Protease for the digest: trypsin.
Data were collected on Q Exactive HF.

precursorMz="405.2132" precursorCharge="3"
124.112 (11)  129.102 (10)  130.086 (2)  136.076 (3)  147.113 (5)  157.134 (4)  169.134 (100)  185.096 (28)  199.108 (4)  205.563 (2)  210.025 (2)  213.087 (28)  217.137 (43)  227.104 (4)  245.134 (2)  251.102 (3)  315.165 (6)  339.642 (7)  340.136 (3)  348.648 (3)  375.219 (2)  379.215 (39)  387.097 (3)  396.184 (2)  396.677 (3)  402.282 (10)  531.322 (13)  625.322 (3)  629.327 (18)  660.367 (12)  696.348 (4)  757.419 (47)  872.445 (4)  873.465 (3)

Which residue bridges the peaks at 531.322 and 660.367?
Peak-to-peak difference 129.045; matches glutamate (E), residue mass 129.043.

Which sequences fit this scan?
{"LMPDPEEVRK": 0.99}

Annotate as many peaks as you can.
129.102: y1-H2O; 130.086: y1-NH3; 147.113: y1; 199.108: PE-CO internal; 213.087: PD internal; 217.137: a2; 227.104: PE internal; 245.134: b2; 379.215: y6 2+; 402.282: y3; 531.322: y4; 660.367: y5; 757.419: y6; 872.445: y7

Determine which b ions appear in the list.
b2.